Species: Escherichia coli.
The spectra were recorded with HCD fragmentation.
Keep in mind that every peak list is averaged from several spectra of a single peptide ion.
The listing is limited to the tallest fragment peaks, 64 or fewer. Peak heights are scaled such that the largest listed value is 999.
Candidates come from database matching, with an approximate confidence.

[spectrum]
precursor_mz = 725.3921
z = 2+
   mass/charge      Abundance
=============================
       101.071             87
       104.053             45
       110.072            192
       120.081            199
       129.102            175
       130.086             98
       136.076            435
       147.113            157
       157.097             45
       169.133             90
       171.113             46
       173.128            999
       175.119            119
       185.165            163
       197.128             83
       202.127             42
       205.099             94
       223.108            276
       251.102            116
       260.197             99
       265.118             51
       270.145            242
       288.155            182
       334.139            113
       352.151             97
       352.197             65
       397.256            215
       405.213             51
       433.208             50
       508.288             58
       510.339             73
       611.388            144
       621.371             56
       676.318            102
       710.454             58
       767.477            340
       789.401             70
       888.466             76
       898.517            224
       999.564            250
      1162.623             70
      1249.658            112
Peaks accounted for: y1+ +K at 147.113 | y2+ +L at 260.197 | y3+ +H at 397.256 | y4+ +L at 510.339 | y5+ +T at 611.388 | y6+ +V at 710.454 | y7+ +G at 767.477 | y8+ +M at 898.517 | y9+ +T at 999.564 | y10+ +Y at 1162.623 | y11+ +S at 1249.658 | b3+ +SLS at 288.155 | y1-H2O+ at 129.102 | y1-NH3+ at 130.086 | b3-H2O+ at 270.145 | b4-H2O+ at 433.208 | a2+ at 173.128 | int. GV at 157.097 | int. SY-CO at 223.108 | int. SY at 251.102 | int. YT at 265.118 | int. SYT-H2O at 334.139 | int. SYT at 352.151 | int. TLH at 352.197 | immonium M at 104.053 | immonium H at 110.072 | immonium Y at 136.076
Rank 1: SLSYTMGVTLHLK (0.99)
Modified residues: none | Chemical formula: C65H108N16O19S | Theoretical neutral mass: 1448.7697 Da | Intensity explained: 79% | Organism: Escherichia coli | Order not shown by the fragments: S1-L2